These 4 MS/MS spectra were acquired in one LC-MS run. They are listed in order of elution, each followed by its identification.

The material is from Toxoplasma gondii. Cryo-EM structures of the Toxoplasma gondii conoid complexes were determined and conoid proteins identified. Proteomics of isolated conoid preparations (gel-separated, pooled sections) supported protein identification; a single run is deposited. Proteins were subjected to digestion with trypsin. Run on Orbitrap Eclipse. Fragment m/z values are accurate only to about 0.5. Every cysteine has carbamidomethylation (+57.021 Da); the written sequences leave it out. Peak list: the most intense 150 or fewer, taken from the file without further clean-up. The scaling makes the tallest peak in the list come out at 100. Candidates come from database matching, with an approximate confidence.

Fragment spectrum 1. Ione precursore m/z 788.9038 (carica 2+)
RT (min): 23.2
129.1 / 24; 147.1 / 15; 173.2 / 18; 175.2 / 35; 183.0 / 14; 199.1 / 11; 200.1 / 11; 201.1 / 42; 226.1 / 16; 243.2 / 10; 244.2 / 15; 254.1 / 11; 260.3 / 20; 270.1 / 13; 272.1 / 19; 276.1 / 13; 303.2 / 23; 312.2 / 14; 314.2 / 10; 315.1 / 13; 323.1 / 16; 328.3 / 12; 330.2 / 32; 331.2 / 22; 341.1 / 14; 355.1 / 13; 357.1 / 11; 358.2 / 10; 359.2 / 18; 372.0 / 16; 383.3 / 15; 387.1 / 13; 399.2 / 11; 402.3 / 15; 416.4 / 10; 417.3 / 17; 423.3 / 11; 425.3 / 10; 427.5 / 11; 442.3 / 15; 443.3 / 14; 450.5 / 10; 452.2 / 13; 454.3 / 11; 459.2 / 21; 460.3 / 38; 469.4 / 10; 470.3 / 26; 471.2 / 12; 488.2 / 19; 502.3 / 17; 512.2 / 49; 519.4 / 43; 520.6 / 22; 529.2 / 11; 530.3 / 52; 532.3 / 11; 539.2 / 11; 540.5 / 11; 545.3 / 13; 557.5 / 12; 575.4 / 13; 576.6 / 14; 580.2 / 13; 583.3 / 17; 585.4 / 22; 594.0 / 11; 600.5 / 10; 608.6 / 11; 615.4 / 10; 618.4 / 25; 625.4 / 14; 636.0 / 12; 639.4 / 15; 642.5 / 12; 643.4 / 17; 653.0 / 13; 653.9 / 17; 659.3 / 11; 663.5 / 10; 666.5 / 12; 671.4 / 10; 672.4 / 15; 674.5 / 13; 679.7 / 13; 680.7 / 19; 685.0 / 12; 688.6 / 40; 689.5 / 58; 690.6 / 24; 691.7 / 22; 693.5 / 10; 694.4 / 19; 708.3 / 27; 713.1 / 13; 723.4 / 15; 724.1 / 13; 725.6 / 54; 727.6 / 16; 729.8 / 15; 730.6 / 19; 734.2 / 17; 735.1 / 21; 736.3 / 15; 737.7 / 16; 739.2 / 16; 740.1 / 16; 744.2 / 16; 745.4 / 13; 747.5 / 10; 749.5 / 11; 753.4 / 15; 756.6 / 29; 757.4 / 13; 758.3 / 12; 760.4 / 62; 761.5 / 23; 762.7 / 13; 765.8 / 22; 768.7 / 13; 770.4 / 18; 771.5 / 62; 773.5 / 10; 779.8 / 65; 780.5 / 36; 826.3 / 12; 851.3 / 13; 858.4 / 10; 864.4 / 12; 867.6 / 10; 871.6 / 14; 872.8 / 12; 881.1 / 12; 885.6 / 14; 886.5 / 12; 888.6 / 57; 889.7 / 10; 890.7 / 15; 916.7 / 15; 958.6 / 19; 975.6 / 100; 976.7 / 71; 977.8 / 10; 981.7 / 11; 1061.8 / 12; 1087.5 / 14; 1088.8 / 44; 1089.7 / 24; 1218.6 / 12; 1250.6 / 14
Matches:
1) EAASELSQAAVSEKR via the M+1 peak | 99%
Modified residues: none
Fragment annotation: y9 at 975.6 | y9 iso1 at 976.7 | precursor-H2O++ at 779.8 | y7 at 760.4 | y6 at 689.5 | y8 at 888.6 | y10 at 1088.8 | y4 at 519.4 | b2 at 201.1 | y13++ at 688.6 | a5 at 460.3 | y1 at 175.2 | b5-H2O at 470.3 | y5 at 618.4 | y6 iso1 at 690.6 | y10 iso1 at 1089.7 | y2 at 303.2 | y7 iso1 at 761.5 | b5 at 488.2 | b10 at 958.6 | b4 at 359.2 | a2 at 173.2 | y4-NH3 at 502.3 | b6-H2O at 583.3 | a3 at 244.2 | y6-NH3 at 672.4 | y8-NH3 at 871.6 | y5-H2O or y11-H2O++ at 600.5 | y8 iso1 at 889.7

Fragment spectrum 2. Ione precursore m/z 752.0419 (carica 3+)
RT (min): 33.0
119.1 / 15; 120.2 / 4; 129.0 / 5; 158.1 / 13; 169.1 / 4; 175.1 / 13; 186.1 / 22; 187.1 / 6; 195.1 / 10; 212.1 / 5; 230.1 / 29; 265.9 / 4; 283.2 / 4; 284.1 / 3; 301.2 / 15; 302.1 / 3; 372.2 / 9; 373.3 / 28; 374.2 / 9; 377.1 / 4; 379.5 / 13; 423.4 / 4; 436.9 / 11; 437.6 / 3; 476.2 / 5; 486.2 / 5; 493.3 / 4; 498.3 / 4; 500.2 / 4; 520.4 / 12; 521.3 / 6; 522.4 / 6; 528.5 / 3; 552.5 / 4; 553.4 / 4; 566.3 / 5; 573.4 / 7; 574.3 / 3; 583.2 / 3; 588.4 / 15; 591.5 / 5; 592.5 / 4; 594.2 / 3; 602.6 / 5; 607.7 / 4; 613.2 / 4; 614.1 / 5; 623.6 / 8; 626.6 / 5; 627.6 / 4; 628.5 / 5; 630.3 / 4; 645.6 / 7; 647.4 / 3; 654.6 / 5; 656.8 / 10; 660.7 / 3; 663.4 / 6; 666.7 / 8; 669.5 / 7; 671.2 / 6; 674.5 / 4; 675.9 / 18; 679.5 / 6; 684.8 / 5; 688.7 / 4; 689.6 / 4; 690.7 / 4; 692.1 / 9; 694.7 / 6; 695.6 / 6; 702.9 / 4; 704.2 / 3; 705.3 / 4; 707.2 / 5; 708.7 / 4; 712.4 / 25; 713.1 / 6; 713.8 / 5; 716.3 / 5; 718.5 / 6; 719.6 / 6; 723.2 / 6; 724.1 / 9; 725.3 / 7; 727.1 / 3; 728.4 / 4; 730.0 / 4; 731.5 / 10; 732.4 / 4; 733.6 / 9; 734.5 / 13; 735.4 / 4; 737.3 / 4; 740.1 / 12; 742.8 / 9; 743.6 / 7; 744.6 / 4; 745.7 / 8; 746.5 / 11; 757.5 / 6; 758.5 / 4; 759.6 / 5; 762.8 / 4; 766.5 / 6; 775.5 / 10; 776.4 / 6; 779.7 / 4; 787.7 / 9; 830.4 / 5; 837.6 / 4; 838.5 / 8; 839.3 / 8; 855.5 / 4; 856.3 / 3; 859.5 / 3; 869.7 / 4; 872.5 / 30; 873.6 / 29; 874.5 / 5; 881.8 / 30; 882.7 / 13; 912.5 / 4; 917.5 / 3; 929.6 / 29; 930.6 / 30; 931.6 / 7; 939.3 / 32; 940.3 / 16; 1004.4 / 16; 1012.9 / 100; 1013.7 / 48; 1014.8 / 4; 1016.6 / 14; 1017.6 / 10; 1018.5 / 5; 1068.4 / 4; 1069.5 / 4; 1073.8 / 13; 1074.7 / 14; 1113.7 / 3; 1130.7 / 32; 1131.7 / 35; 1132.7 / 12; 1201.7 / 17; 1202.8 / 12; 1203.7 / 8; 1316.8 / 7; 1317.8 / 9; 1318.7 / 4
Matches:
1) TQFDSTQNKTETDIALRER via the M+1 peak | 90%
2) TQFDSTQN[Deamidated]KTETDIALRER | 5%
Modified residues: none
Fragment annotation, taking the likeliest candidate: y17++ at 1012.9 | y16++ at 939.3 | y15++ at 881.8 | y7 at 872.5 | b2 at 230.1 | y1 at 175.1 | y1-NH3 at 158.1 | y6++ at 379.5 | y7++ at 436.9 | y13++ at 787.7 | y4 at 573.4 | y6 at 757.5 | b3 at 377.1 | y4 iso1 at 574.3

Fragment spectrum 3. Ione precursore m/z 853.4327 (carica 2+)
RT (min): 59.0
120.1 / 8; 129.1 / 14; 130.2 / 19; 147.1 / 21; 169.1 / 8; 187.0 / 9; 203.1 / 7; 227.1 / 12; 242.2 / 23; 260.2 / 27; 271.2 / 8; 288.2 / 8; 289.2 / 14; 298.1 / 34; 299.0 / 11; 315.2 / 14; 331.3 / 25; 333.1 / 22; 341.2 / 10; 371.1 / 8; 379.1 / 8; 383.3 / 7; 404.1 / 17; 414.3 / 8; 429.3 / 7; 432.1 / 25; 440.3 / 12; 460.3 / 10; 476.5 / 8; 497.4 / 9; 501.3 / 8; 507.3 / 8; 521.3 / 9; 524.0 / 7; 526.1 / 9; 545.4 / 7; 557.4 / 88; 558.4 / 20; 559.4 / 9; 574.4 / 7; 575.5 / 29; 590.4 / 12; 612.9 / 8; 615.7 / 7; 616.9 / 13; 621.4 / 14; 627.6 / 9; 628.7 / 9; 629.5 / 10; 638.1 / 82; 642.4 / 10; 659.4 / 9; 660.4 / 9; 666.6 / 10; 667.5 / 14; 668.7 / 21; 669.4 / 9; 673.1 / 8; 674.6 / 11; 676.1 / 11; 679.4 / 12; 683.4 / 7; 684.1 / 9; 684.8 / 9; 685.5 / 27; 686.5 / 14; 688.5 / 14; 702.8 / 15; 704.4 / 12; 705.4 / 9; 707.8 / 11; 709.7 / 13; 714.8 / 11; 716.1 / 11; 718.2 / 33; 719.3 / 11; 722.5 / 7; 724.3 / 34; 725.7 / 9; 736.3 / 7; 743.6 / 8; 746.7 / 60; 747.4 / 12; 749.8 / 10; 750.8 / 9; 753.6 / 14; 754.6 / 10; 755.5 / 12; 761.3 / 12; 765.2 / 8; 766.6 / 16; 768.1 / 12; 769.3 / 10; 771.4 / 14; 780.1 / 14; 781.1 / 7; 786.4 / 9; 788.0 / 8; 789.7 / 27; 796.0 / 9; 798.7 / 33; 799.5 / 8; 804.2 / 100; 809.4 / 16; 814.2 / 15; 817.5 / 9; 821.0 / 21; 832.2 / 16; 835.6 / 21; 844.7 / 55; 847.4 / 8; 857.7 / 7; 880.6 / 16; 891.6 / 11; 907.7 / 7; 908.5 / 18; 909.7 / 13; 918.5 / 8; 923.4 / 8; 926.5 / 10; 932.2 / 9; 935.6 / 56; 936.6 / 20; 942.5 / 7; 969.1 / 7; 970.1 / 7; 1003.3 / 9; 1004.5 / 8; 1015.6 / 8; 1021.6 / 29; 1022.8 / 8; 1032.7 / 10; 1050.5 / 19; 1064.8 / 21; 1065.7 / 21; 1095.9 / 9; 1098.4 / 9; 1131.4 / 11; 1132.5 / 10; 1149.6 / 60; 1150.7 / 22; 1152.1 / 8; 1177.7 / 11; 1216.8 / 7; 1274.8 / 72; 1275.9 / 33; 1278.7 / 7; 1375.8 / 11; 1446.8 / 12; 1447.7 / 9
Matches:
1) VN[Deamidated]GCPLEHLQPEALK | 98%
Modified residues: deamidation on N2
Fragment annotation: y14++ at 804.2 | y5 at 557.4 | y11++ at 638.1 | y11 at 1274.8 | y13++ at 746.7 | b10 at 1149.6 | y8 at 935.6 | precursor-H2O++ at 844.7 | b13++ at 724.3 | y12++ at 718.2 | y11 iso1 at 1275.9 | y7 at 798.7 | b9 at 1021.6 | y6 at 685.5 | y2 at 260.2 | b4 at 432.1 | y3 at 331.3 | b10 iso1 at 1150.7 | y1 at 147.1 | y9 at 1064.8 | y8 iso1 at 936.6 | y5 iso1 at 558.4 | y1-NH3 at 130.2 | b8 at 908.5 | y6 iso1 at 686.5 | b7 at 771.4 | b8 iso1 at 909.7 | b13 at 1446.8 | b12 at 1375.8 | y10 at 1177.7 | b6 at 642.4 | y4 at 460.3 | b13 iso1 at 1447.7 | b9-NH3 at 1004.5 | b4-H2O at 414.3 | y7 iso1 at 799.5 | y8-NH3 at 918.5 | a5 at 501.3 | y9-H2O++ at 524.0

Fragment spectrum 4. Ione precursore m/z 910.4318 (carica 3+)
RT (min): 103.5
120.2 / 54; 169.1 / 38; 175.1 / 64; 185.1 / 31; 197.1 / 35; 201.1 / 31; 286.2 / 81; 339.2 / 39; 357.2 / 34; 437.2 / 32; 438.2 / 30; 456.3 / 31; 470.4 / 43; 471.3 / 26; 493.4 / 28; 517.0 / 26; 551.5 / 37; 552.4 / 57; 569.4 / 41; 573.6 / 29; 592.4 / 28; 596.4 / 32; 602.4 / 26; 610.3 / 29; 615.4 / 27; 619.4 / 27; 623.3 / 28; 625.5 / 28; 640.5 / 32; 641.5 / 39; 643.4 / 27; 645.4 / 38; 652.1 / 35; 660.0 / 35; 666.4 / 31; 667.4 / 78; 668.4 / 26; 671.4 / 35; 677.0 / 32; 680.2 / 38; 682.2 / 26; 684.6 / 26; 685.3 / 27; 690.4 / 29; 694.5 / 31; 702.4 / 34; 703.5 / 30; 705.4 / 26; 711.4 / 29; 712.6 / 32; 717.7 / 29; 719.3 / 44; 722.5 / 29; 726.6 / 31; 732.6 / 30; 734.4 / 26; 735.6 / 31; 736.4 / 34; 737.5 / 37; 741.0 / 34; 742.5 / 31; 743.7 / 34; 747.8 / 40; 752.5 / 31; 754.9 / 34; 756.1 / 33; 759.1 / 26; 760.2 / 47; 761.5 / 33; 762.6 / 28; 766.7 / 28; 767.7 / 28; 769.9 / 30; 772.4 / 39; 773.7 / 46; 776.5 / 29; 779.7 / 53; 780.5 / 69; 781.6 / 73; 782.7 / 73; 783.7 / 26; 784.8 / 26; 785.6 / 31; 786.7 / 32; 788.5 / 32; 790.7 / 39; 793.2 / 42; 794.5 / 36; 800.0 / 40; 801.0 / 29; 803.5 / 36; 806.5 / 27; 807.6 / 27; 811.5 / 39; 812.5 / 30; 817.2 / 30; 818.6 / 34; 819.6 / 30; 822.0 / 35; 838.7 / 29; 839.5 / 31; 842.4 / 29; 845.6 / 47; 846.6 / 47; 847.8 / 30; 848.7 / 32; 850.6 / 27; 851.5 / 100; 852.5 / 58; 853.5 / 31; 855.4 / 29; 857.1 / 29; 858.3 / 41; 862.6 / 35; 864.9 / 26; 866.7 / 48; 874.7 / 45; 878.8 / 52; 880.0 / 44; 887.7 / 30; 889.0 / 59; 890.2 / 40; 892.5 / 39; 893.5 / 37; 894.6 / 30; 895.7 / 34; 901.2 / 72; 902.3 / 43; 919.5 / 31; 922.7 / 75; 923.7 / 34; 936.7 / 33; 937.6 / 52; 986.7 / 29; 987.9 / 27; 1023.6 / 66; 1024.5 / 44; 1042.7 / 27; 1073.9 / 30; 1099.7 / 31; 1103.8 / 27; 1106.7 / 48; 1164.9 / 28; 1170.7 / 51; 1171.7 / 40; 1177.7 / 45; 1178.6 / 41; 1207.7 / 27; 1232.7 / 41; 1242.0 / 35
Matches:
1) LATALVAAM[Oxidation]QEGDAEAFTAALDDFDR via the M+1 peak | 99%
Modified residues: oxidation on M9
Fragment annotation: y7 at 851.5 | b3 at 286.2 | y5 at 667.4 | y8 at 922.7 | y6 at 780.5 | y9 at 1023.6 | y1 at 175.1 | y7 iso1 at 852.5 | y4 at 552.4 | F immonium at 120.2 | y10 at 1170.7 | y9 iso1 at 1024.5 | b5 at 470.4 | b6 at 569.4 | y10 iso1 at 1171.7 | b14++ at 680.2 | b4 at 357.2 | y8 iso1 at 923.7 | b7 at 640.5 | y3 at 437.2 | b8 at 711.4 | b10 at 986.7 | y5 iso1 at 668.4